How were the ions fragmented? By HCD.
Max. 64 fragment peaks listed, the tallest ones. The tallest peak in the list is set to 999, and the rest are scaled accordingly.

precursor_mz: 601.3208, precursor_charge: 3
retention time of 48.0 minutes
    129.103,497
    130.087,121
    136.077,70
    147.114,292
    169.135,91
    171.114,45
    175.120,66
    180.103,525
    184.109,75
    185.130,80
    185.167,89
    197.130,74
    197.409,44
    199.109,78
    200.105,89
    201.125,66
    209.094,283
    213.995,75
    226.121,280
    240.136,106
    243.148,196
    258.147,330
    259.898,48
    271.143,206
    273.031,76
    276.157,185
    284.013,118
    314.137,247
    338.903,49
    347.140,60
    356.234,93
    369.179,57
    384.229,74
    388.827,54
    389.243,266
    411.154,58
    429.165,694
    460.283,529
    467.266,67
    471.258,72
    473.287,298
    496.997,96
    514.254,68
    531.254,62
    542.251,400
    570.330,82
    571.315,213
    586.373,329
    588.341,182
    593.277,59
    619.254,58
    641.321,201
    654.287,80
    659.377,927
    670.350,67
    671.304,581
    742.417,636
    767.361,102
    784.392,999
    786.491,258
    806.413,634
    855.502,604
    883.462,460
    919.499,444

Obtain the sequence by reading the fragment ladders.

Given a precursor m/z of 601.3208 and a charge of 3+, the neutral mass equals 1800.941 Da.

y ions: C-terminus first, starting mass water plus a proton (19.018):
y1 147.114: +128.096 = K
y2 276.157: +129.043 = E
y3 389.243: +113.086 = L/I
y4 460.283: +71.040 = A
y5 588.341: +128.058 = Q
y6 659.377: +71.036 = A
y7 806.413: +147.036 = M(+15.99)
y8 919.499: +113.086 = L/I
From the final y ion to the full peptide (MH+): 882.45 = a gap, left open

b ions read from the N-terminal end; the starting point is a proton (1.007):
b2 243.148: +242.141 = possibly E + L/I, or K + N (order not shown)
b 671.304: +428.156 = a gap, left open
b 784.392: +113.088 = L/I
b 883.462: +99.070 = V

Partial sequence: [gap 242.141][gap 428.156]LVLM[Oxidation]AQALEK. L is written for L/I.

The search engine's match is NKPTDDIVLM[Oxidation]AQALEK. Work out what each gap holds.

NK accounts for the 242.141 gap (calc. 242.138).
PTDD accounts for the 428.156 gap (calc. 428.154).
Its calculated mass is 1800.929 Da, and the precursor gives 1800.941.

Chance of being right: 0.99
Peak identities: 129.10 = y1-H2O; 130.09 = y1-NH3; 147.11 = y1; 171.11 = int. PT-CO; 185.13 = int. AL; 199.11 = int. PT; 200.11 = int. AQ; 226.12 = b2-NH3; 243.15 = b2; 258.15 = y2-H2O; 271.14 = int. AQA; 276.16 = y2; 314.14 = int. PTD; 347.14 = int. M[Oxidation]AQ; 384.23 = int. AQAL; 389.24 = y3; 429.17 = int. PTDD; 460.28 = y4; 473.29 = int. IVLM[Oxidation]; 542.25 = int. PTDDI; 570.33 = y5-H2O; 571.32 = y5-NH3; 588.34 = y5; 641.32 = int. PTDDIV; 654.29 = b6-NH3; 659.38 = y6; 671.30 = b6; 742.42 = y7-CH4SO; 767.36 = b7-NH3; 784.39 = b7; 806.41 = y7; 855.50 = y8-CH4SO; 883.46 = b8; 919.50 = y8